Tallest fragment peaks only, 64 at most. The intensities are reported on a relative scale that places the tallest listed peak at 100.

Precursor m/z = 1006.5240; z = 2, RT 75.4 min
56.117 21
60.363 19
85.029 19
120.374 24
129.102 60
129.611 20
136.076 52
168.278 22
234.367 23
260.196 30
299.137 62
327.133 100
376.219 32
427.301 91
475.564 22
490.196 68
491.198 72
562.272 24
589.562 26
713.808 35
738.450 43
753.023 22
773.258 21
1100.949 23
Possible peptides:
1. KGLKPDVPPYDTYYDKL [possible]
Observed mass: 2011.033 Da
Marked peaks:
56.117 21 unassigned
60.363 19 unassigned
85.029 19 unassigned
120.374 24 unassigned
129.102 60 unassigned
129.611 20 unassigned
136.076 52 Y immonium
168.278 22 unassigned
234.367 23 unassigned
260.196 30 y2
299.137 62 unassigned
327.133 100 unassigned
376.219 32 unassigned
427.301 91 b4
475.564 22 unassigned
490.196 68 unassigned
491.198 72 unassigned
562.272 24 unassigned
589.562 26 unassigned
713.808 35 unassigned
738.450 43 b7
753.023 22 unassigned
773.258 21 unassigned
1100.949 23 unassigned

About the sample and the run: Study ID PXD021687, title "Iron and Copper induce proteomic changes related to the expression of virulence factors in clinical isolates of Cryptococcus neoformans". The analysed material came from Cryptococcus neoformans VNI. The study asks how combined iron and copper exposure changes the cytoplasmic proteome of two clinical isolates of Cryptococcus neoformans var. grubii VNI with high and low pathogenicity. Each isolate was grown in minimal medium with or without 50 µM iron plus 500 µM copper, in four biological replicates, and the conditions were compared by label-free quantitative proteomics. enzyme=trypsin. The instrument was Q Exactive HF.